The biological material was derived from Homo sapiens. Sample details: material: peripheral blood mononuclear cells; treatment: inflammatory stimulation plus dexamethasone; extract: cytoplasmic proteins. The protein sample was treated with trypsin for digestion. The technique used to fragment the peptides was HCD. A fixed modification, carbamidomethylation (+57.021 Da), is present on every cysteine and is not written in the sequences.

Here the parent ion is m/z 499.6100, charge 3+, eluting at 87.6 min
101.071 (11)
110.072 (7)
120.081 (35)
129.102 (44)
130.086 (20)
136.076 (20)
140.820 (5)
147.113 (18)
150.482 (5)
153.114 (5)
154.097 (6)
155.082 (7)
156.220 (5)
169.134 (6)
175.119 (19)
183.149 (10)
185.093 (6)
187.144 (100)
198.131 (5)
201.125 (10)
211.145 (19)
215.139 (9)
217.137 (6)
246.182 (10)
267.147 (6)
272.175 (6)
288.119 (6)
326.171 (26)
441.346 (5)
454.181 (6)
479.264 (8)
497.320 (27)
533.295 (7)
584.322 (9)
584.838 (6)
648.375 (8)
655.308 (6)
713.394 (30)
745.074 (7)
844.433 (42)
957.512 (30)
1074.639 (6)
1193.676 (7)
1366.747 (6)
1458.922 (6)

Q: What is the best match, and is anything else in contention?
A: TLDPLLMSEPKPR - 99%

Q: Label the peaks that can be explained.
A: 175.12 -> y1; 272.18 -> y2; 497.32 -> y4; 713.39 -> y6; 844.43 -> y7; 957.51 -> y8; 479.26 -> y8^2; 215.14 -> b2; 187.14 -> a2; 183.15 -> internal-PL-28; 211.15 -> internal-PL; 326.17 -> internal-LDP

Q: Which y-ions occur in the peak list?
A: y1, y2, y4, y6, y7 and y8.